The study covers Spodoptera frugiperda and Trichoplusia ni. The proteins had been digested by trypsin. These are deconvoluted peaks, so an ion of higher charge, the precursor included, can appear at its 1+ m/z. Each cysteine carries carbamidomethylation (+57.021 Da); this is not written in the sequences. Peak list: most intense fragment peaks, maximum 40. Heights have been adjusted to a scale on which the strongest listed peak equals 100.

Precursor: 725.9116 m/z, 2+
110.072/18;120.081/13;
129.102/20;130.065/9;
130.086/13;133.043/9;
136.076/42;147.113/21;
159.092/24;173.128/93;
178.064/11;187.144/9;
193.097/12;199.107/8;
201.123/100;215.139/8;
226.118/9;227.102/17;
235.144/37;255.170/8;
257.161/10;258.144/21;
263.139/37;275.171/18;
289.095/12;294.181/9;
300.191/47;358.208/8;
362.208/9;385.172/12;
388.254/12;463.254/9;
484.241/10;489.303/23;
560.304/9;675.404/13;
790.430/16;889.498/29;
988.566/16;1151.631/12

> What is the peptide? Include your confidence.
SIVYVVDSVTIQK
Confidence: 0.99

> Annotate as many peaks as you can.
129.102 (y(1)-H2O) | 130.086 (y(1)-NH3) | 136.076 (imm(Y)) | 147.113 (y(1)) | 173.128 (a(2)) | 187.144 (int(TI-CO)) | 201.123 (b(2)) | 215.139 (int(TI)) | 235.144 (int(VY-CO)) | 257.161 (y(2)-H2O) | 258.144 (y(2)-NH3) | 263.139 (int(VY)) | 275.171 (y(2)) | 300.191 (b(3)) | 362.208 (int(VYV)) | 388.254 (y(3)) | 463.254 (b(4)) | 489.303 (y(4)) | 675.404 (y(6)) | 790.430 (y(7)) | 889.498 (y(8)) | 988.566 (y(9)) | 1151.631 (y(10))

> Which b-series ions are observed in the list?
b2, b3 and b4.

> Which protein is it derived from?
Signal recognition particle receptor subunit beta (LOC118268861, A0A9R0EK65, Spodoptera frugiperda), residues 118 to 130.

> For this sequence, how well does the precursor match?
The deviation from the calculated m/z of 725.9112 is +0.5 ppm.

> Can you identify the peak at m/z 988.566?
The peak at m/z 988.566 belongs to y(9), i.e. the last 9 residues (VVDSVTIQK), charge 1+.